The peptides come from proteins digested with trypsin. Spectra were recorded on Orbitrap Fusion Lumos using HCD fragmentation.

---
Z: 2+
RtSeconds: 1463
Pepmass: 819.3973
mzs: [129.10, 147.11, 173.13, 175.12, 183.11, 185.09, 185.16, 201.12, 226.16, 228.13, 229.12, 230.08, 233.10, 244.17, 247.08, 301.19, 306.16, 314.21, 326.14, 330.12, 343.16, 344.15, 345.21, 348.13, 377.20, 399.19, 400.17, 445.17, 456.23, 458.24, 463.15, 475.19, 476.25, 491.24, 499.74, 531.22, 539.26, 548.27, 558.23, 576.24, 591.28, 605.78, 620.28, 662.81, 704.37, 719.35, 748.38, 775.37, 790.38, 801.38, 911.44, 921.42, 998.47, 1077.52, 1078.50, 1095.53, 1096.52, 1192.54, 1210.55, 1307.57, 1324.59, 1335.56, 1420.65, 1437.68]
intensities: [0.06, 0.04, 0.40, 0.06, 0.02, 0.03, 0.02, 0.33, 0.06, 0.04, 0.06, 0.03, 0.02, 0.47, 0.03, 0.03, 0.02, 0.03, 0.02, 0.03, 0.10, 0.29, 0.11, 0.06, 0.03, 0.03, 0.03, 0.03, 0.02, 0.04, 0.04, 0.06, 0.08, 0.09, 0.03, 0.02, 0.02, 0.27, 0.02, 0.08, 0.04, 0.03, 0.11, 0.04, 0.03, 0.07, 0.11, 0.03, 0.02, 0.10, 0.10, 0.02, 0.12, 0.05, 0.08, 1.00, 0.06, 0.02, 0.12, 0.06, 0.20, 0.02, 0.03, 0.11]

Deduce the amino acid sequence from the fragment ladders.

The neutral mass is 1636.780 Da for the 2+ precursor at m/z 819.3973.

Beginning at water plus a proton (19.018), read the y ions from the C-terminus:
y1 175.12: +156.10 = R
y2 306.16: +131.04 = M
y3 377.20: +71.04 = A
y4 491.24: +114.04 = N
y5 620.28: +129.04 = E
y6 748.38: +128.10 = K
y7 911.44: +163.06 = Y
y8 998.47: +87.03 = S
y9 1095.53: +97.06 = P
y10 1210.55: +115.02 = D
y11 1324.59: +114.04 = N
y12 1437.68: +113.09 = L/I
Step from the last y ion to MH+: 200.11 = tentatively L/I + S, or T + V, order unknown

The b series is read from the N-terminus and starts from a proton (1.007):
b2 201.12: +200.11 = tentatively L/I + S, or T + V, order unknown
b3 314.21: +113.09 = L/I

These steps get as far as [200.11 Da]LNDPSYKENAMR, leaving the gaps open. I and L are not distinguished.

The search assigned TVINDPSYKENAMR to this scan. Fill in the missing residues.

Gap 200.11 -> TV (200.116)
The peptide's calculated mass is 1636.788 Da.

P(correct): 0.90
Peak labels: 173.13 a2, 175.12 y1, 183.11 b2-H2O, 185.09 internal PS, 201.12 b2, 228.13 internal IN, 230.08 internal ND, 306.16 y2, 314.21 b3, 343.16 internal IND, 377.20 y3, 456.23 y7²⁺, 476.25 internal PSYK, 491.24 y4, 499.74 y8²⁺, 539.26 y9-H2O²⁺, 548.27 y9²⁺, 605.78 y10²⁺, 620.28 y5, 662.81 y11²⁺, 719.35 y12²⁺, 748.38 y6, 911.44 y7, 998.47 y8, 1077.52 y9-H2O, 1078.50 y9-NH3, 1095.53 y9, 1192.54 y10-H2O, 1210.55 y10, 1307.57 y11-NH3, 1324.59 y11, 1420.65 y12-NH3, 1437.68 y12